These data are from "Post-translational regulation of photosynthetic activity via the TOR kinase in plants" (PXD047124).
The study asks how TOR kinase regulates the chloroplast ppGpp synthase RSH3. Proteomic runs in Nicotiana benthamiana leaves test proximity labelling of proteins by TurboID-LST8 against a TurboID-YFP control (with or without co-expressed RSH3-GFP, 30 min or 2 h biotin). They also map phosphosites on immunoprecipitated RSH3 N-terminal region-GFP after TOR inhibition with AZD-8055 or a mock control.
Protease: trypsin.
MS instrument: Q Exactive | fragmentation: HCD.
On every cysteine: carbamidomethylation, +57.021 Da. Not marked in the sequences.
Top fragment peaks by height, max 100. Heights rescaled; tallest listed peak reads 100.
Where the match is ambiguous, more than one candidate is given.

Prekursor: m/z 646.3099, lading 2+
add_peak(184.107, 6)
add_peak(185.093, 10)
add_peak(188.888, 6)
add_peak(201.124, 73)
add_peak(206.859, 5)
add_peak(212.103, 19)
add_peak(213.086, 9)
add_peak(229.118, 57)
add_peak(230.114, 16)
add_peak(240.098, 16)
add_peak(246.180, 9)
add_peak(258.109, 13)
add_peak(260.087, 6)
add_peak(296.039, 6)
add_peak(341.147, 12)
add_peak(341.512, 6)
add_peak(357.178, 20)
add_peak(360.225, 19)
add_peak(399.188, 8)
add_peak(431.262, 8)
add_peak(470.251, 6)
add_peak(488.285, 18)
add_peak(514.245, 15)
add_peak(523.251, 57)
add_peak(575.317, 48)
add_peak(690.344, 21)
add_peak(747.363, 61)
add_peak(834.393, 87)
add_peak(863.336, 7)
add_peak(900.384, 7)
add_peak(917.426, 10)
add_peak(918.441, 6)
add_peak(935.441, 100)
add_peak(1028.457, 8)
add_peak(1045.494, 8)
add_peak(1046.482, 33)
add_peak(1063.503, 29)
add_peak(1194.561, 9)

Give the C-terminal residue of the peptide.
It is lysine (K).

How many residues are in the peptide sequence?
13 residues long.

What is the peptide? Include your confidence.
VEQTSGDSGANVK [0.99]

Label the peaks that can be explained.
a2 at 201.124; internal QT-H2O at 212.103; b2 at 229.118; internal QT at 230.114; internal EQ-H2O at 240.098; y2 at 246.180; internal EQ at 258.109; internal SGD at 260.087; b3 at 357.178; y3 at 360.225; y4 at 431.262; y5 at 488.285; y11-H2O^2 at 523.251; y6 at 575.317; y7 at 690.344; y8 at 747.363; y9 at 834.393; y10-H2O at 917.426; y10 at 935.441; y11-H2O at 1045.494; y11-NH3 at 1046.482; y11 at 1063.503

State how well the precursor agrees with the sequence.
The calculated value is m/z 646.3099, and the resulting error is +0.1 ppm.

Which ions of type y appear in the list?
y2, y3, y4, y5, y6, y7, y8, y9, y10 and y11.

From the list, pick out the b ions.
b2 and b3.

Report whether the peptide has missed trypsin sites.
No site was missed.